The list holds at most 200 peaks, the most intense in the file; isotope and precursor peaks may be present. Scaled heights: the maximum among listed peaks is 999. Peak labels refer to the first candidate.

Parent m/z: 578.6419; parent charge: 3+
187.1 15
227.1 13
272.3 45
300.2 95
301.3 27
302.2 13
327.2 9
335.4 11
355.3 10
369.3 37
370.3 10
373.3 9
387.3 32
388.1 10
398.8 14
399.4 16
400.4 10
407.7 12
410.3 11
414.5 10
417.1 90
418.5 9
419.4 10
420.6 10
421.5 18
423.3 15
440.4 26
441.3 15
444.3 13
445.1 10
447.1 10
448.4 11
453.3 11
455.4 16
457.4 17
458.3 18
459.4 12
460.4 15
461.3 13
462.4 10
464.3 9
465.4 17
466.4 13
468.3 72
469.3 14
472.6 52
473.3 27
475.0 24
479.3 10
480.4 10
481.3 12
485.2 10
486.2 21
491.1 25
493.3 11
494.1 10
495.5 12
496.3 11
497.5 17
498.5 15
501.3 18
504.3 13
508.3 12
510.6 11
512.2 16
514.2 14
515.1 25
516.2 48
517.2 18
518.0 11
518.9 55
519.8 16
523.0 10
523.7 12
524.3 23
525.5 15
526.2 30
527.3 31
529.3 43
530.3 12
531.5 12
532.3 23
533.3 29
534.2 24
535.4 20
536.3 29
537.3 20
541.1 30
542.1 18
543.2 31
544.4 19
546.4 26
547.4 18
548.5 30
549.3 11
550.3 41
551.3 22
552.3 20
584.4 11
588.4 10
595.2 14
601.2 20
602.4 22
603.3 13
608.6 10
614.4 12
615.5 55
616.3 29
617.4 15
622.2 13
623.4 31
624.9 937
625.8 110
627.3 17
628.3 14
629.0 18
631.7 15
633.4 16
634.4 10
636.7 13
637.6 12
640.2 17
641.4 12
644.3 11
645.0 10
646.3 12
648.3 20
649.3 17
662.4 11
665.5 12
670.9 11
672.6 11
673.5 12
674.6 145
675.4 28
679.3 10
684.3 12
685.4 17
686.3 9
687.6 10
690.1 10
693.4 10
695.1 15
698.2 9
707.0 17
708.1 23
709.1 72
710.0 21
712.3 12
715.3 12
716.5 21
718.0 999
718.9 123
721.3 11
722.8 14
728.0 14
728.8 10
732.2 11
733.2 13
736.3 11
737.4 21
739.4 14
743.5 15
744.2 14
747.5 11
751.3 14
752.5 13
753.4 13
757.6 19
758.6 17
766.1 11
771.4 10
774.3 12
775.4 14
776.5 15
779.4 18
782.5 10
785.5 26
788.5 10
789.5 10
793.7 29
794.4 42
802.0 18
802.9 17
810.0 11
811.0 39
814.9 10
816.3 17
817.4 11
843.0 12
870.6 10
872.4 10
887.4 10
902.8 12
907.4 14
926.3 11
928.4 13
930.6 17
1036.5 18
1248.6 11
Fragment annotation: y4 (536.3) | y8++ (518.9) | y10++ (624.9) | y10+++ (417.1) | y11++ (674.6) | y12++ (718.0) | y13++ (811.0) | b2 (300.2) | b3 (387.3) | b4 (486.2) | b9++ (543.2) | b4-H2O (468.3) | a2 (272.3) | b3 13C (388.1) | b4-H2O 13C (469.3)
Suggested sequence: LWSVPDC[Carbamidomethyl]NLLHTLR[Label:13C(6)15N(4)], probability 0.99
Modifications: carbamidomethylation on C7 and a heavy SILAC label on R14 | Chemical formula: C71[13C]6H122N18[15N]4O21S | Share of listed intensity explained: 45% | Backbone bonds with an ion: 7 of 13 | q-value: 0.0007 | Source protein: U4/U6 small nuclear ribonucleoprotein Prp4 (PRPF4, O43172) | Precursor neutral mass: 1732.904 Da | Residues whose order the peaks leave open: P5-D6, C7-L9, H11-R14

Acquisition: In terms of species, the sample is from Homo sapiens. The sample: strain: RPE-1; material: cell lysate; extract: GFP nanotrap immunoprecipitation; silac channels: GFP (light), GFP-SNX3 (medium), GFP-SNX12 (heavy). Enzyme used for proteolysis: trypsin. Spectra were recorded on LTQ Orbitrap Velos using CID fragmentation. MS2 resolution: low (0.5 m/z tolerance).